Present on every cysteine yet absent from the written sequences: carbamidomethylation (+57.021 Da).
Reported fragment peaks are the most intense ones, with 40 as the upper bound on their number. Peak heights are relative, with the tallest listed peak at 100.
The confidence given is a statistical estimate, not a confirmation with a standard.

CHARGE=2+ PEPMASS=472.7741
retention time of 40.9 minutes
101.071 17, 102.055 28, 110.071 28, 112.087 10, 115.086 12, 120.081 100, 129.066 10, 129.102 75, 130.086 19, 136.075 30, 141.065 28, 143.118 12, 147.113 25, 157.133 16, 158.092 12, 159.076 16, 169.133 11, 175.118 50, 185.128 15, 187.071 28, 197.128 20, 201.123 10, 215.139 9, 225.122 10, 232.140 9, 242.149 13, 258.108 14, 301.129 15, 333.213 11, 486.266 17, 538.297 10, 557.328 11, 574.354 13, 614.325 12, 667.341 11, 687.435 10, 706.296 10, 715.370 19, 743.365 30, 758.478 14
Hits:
1. ADALQLSVK [near certain, 99%]
Chemical formula: C41H73N11O14
Theoretical neutral mass: 943.5338 Da
Precursor mass error: -0.2 ppm
Matched intensity: 32%
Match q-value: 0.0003
Protein's organism: Mus musculus
Order taken from the database: A1-D2, Q5-L6, S7-V8
Annotation:
101.071 17 (immonium Q), 102.055 28 (?), 110.071 28 (?), 112.087 10 (?), 115.086 12 (?), 120.081 100 (?), 129.066 10 (?), 129.102 75 (y(1)-H2O), 130.086 19 (y(1)-NH3), 136.075 30 (?), 141.065 28 (?), 143.118 12 (?), 147.113 25 (y(1)), 157.133 16 (?), 158.092 12 (?), 159.076 16 (a(2)), 169.133 11 (?), 175.118 50 (?), 185.128 15 (?), 187.071 28 (b(2)), 197.128 20 (?), 201.123 10 (?), 215.139 9 (y(4)-NH3^2+), 225.122 10 (?), 232.140 9 (?), 242.149 13 (?), 258.108 14 (b(3)), 301.129 15 (?), 333.213 11 (y(3)), 486.266 17 (?), 538.297 10 (?), 557.328 11 (y(5)-NH3), 574.354 13 (y(5)), 614.325 12 (?), 667.341 11 (?), 687.435 10 (y(6)), 706.296 10 (?), 715.370 19 (?), 743.365 30 (?), 758.478 14 (y(7))

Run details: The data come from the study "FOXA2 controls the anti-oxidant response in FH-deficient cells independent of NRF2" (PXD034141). Species sampled: Mus musculus. Conditions of this sample: strain: Fh1-/- clone 1 cell line; material: cells; genotype: Fh1 knockout; time: 48 hours culture; extract: RIME immunoprecipitation, on-bead tryptic digest. The digest was prepared with trypsin. Precursors were fragmented using HCD; instrument: Q Exactive HF.